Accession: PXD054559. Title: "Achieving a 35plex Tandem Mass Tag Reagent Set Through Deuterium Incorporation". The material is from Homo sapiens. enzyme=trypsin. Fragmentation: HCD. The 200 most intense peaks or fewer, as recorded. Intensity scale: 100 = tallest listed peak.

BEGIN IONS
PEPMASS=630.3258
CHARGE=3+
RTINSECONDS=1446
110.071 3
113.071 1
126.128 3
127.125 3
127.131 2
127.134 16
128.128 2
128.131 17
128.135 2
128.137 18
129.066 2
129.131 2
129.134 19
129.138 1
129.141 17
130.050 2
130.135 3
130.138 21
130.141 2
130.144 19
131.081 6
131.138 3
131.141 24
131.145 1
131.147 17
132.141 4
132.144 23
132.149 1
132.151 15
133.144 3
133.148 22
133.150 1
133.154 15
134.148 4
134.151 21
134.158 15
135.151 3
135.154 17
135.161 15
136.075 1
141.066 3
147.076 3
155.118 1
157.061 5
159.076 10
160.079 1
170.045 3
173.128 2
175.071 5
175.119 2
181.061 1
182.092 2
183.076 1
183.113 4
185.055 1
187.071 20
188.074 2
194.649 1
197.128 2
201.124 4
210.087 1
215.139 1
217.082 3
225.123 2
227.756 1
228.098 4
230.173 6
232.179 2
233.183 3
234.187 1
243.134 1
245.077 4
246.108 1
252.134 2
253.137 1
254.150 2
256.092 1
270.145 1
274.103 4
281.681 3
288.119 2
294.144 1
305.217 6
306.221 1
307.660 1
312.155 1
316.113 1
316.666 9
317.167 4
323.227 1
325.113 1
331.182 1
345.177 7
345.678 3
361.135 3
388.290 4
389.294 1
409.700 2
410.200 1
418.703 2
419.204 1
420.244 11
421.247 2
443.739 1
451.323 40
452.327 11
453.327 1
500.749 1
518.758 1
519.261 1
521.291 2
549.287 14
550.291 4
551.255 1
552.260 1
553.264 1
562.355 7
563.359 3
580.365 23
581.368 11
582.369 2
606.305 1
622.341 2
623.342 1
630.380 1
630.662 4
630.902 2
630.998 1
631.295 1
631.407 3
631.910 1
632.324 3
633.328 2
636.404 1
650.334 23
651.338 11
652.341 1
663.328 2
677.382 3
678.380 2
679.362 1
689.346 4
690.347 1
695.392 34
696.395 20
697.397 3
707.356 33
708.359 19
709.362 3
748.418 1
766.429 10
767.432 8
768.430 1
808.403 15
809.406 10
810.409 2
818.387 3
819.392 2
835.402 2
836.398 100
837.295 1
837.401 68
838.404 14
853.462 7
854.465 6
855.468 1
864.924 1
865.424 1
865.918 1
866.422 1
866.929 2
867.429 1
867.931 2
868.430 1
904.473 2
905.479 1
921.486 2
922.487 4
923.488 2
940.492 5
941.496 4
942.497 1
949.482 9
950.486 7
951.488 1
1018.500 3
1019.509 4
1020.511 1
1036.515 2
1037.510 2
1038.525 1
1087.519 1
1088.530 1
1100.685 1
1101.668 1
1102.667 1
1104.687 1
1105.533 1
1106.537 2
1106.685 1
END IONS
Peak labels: y1 (451.32); y2 (580.37); y3 (695.39); y4 (766.43); y5 (853.46); y6 (940.49); b1 (420.24); b2 (549.29); b3 (650.33); b4 (707.36); b5 (836.40); b6 (949.48); b7 (1036.52); y2-H2O (562.36); y2-H2O²⁺ (281.68); y3-H2O (677.38); y4-H2O (748.42); y6-H2O (922.49); b3-H2O (632.32); b4-H2O (689.35); b5-H2O (818.39); b7-H2O (1018.50); b8-H2O (1105.53); a2 (521.29); a3 (622.34); a4 (679.36); a5 (808.40); a6 (921.49); internal TG-CO (131.08); internal TG-H2O (141.07); internal SS-CO (147.08); internal SS-H2O (157.06); internal TG (159.08); internal LS-CO (173.13); internal SS (175.07); internal LS-H2O (183.11); internal GE (187.07); internal LS (201.12); internal EL-CO (215.14); internal DE-CO (217.08); internal EL-H2O (225.12); internal SSA-H2O (228.10); internal EL (243.13); internal DE (245.08); internal SSA (246.11); internal SAD-H2O (256.09); internal SAD (274.10); internal ETG (288.12); internal ADE (316.11); internal SSAD (361.14); intact tag (305.22); reporter (126.13); reporter (127.13); reporter (127.13); reporter (127.13); reporter (128.13); reporter (128.13); reporter (128.14); reporter (128.14); reporter (129.13); reporter (129.13); reporter (129.14); reporter (129.14); reporter (130.14); reporter (130.14); reporter (130.14); reporter (130.14); reporter (131.14); reporter (131.14); reporter (131.15); reporter (131.15); reporter (132.14); reporter (132.14); reporter (132.15); reporter (132.15); reporter (133.14); reporter (133.15); reporter (133.15); reporter (133.15); reporter (134.15); reporter (134.15); reporter (134.16); reporter (135.15); reporter (135.15); reporter (135.16); internal TG M+1 (160.08); internal GE M+1 (188.07); intact tag M+1 (306.22); b1 M+1 (421.25); y1 M+1 (452.33); y1 M+2 (453.33); b2 M+1 (550.29); y2-H2O M+1 (563.36); y2 M+1 (581.37); y2 M+2 (582.37); a3 M+1 (623.34); b3-H2O M+1 (633.33); b3 M+1 (651.34); b3 M+2 (652.34); y3-H2O M+1 (678.38); b4-H2O M+1 (690.35); y3 M+1 (696.40); y3 M+2 (697.40); b4 M+1 (708.36); b4 M+2 (709.36); y4 M+1 (767.43); y4 M+2 (768.43); a5 M+1 (809.41); a5 M+2 (810.41); b5-H2O M+1 (819.39); b5 M+1 (837.40); b5 M+2 (838.40); y5 M+1 (854.47); y5 M+2 (855.47); y6-H2O M+1 (923.49); y6 M+1 (941.50); y6 M+2 (942.50); b6 M+1 (950.49); b6 M+2 (951.49); b8-H2O M+1 (1106.54)
Putative peptide: [+304.2071]-DETGELSSADEK[+304.2071], secure, 99%
Mods: a TMTpro tag on the N-terminus and a TMTpro tag on K12
Precursor error: -0.2 ppm
Cleavages seen: 11 of 11
Taxon: Homo sapiens
Neutral mass: 1887.956 Da